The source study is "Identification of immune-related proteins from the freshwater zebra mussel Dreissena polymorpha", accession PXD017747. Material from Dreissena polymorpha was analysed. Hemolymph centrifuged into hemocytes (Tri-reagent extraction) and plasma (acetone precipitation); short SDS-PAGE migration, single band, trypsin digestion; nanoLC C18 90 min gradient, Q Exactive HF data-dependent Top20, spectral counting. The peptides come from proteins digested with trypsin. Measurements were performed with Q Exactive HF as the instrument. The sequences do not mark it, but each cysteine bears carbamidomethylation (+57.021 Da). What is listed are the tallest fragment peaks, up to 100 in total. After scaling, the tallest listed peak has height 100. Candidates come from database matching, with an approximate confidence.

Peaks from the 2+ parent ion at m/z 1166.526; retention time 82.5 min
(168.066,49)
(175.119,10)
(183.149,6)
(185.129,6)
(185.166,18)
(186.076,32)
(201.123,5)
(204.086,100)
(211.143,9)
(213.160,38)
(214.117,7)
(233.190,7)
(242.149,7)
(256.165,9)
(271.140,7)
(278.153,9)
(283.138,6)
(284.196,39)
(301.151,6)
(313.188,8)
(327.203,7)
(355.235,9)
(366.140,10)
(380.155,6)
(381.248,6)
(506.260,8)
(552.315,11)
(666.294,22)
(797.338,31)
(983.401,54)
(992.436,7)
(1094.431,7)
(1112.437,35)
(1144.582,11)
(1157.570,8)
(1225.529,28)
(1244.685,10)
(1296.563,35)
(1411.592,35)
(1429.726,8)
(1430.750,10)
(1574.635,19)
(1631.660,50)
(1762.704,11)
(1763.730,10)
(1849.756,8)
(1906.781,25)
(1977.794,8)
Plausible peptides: {"VLAAAGSMGYDALEGEMCDLMK": "99%"}
Modifications: only the fixed ones | Cleavages seen: 17 of 21 | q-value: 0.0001 | Neutral mass: 2331.037 Da
Fragment assignments:
185.129 internal LA
185.166 a2
213.160 b2
214.117 internal AAA
256.165 internal LAA
271.140 internal AAAG
278.153 y2
284.196 b3
327.203 internal LAAA
355.235 b4
506.260 y4
552.315 b7-H2O
666.294 y5
797.338 y6
983.401 y8
1094.431 y9-H2O
1112.437 y9
1225.529 y10
1296.563 y11
1411.592 y12
1574.635 y13
1631.660 y14
1762.704 y15
1849.756 y16
1906.781 y17
1977.794 y18